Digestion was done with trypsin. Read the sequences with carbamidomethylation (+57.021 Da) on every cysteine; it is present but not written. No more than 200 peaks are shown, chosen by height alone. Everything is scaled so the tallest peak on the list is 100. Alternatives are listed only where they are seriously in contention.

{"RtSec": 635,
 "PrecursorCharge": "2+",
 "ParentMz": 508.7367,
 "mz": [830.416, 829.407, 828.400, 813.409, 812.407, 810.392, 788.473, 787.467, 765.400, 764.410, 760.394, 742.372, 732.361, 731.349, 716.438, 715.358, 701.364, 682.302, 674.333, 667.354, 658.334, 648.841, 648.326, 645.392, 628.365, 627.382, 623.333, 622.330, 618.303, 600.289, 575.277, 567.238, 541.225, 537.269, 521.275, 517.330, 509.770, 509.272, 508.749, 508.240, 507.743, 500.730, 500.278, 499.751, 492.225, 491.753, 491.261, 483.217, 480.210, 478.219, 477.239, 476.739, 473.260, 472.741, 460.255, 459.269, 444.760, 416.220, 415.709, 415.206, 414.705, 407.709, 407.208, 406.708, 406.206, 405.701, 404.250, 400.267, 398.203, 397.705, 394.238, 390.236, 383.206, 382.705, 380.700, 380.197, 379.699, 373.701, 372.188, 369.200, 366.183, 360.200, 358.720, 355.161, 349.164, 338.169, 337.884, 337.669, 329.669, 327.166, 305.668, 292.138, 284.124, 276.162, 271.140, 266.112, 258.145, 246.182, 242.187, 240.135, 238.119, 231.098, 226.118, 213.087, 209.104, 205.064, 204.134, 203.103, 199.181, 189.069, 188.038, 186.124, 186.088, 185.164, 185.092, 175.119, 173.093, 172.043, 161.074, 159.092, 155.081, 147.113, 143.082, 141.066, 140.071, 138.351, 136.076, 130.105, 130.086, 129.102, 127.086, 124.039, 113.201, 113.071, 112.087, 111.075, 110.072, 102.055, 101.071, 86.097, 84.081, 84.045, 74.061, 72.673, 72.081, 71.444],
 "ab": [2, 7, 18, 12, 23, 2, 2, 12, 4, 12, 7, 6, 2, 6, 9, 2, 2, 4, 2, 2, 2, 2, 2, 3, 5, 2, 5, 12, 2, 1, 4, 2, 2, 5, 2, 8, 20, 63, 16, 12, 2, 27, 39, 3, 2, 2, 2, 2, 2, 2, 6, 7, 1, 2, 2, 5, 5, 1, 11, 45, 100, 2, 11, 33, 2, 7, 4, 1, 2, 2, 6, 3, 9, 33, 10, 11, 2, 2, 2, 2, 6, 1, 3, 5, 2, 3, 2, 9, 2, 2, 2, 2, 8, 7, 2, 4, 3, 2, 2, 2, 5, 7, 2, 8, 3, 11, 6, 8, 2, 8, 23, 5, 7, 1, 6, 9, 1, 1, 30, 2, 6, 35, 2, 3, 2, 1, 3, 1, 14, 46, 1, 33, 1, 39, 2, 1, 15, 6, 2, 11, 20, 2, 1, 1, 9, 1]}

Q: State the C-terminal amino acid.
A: K = lysine.

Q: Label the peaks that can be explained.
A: 147.113 -> y1 +K; 246.182 -> y2 +V; 390.236 -> y4 +GS; 537.269 -> y5 +M[Oxidation]; 674.333 -> y6 +H; 337.669 -> y6++; 731.349 -> y7 +G; 366.183 -> y7++; 828.400 -> y8 +P; 414.705 -> y8++; 189.069 -> b2 +GM; 480.210 -> b5 +PGH; 129.102 -> y1-H2O; 130.086 -> y1-NH3; 305.668 -> y6-CH4SO++; 667.354 -> y7-CH4SO; 764.410 -> y8-CH4SO; 810.392 -> y8-H2O; 382.705 -> y8-CH4SO++; 405.701 -> y8-H2O++; 161.074 -> a2; 476.739 -> precursor-CH4SO++; 292.138 -> int PGH; 72.081 -> imm V; 84.081 -> imm K-NH3; 110.072 -> imm H; 111.075 -> imm H 13C; 130.105 -> y1-H2O 13C; 338.169 -> y6++ 13C; 383.206 -> y8-CH4SO++ 13C; 406.206 -> y8-H2O++ 13C; 415.206 -> y8++ 13C; 415.709 -> y8++ 13C2; 477.239 -> precursor-CH4SO++ 13C; 829.407 -> y8 13C; 830.416 -> y8 13C2

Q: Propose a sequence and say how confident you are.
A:
- GMPGHM[Oxidation]GSVK, probability 0.95
- GM[Oxidation]PGHMGSVK, probability 0.05

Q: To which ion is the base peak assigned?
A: That peak, m/z 414.705, is y8++: the last 8 residues (PGHMGSVK), charge 2+.